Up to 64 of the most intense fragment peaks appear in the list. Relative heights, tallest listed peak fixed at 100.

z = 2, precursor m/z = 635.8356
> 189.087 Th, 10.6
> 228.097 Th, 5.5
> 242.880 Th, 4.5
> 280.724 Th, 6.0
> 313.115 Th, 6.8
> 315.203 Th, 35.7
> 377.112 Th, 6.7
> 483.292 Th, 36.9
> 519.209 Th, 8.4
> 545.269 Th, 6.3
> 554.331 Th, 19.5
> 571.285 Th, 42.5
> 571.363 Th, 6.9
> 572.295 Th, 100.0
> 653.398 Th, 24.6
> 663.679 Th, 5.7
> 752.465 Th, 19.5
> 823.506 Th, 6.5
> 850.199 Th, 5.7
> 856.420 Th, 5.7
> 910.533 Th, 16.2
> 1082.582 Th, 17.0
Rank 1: STGDSAVVAPAPAK
Match confidence: very high, 99%
Calculated monoisotopic mass: 1269.6565 Da
Precursor error: +0.1 ppm
Intensity explained: 50%
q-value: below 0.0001
Protein match: HTH OST-type domain-containing protein (CT0467, Q8KF64)
Neutral mass: 1269.657 Da
Order not fixed by the main ion series: S1-T2, G3-D4, P10-A11, P12-K14
Fragment assignments: y3 (315.203), y5 (483.292), y6 (554.331), y7 (653.398), y8 (752.465), y9 (823.506), y10 (910.533), y12 (1082.582), b2 (189.087), b6 (519.209), b3-H2O (228.097)

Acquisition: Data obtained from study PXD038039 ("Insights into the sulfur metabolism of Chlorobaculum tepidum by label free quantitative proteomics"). Species sampled: Chlorobaculum tepidum TLS. Sample conditions: material: whole cell lysate; time: 40 hours post incubation. For digestion, trypsin was used. Tandem mass spectra were obtained by HCD.